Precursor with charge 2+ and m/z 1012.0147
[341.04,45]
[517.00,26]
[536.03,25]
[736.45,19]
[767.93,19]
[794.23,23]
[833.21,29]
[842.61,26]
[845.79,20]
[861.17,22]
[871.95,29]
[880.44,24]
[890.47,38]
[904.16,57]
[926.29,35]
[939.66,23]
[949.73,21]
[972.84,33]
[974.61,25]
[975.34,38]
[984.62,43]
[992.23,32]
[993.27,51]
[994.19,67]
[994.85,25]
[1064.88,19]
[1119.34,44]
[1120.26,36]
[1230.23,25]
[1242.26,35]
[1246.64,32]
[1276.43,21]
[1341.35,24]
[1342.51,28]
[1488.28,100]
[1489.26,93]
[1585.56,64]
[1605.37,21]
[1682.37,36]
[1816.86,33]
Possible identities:
* LSSASSSQRPPNEFPPPPK | 90%
Elemental formula: C89H139N25O29 | Calculated mass: 2022.0171 Da | Error: -1.1 ppm | Protein: Chalcone synthase (KP509_02G034200, A0A8T2V4K3) | Protein positions: 56-74 | Organism: Ceratopteris richardii | Observed mass: 2022.015 Da
Matched peaks:
1488.28: b14+
1489.26: b14+ iso1
1585.56: b15+
904.16: b9+
341.04: y3+
1119.34: y10+
890.47: b17++
1120.26: y10+ iso1
1682.37: b16+
517.00: y5-H2O+
1341.35: b13+
794.23: y7-NH3+

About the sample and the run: The sample under study is from Ceratopteris richardii. Conditions of this sample: run type: fraction series; material: frond extract; extract: native extract, size exclusion chromatography. Protease: trypsin. Instrument = Orbitrap Fusion. Fragments were measured at unit resolution, so match them within 0.5 m/z.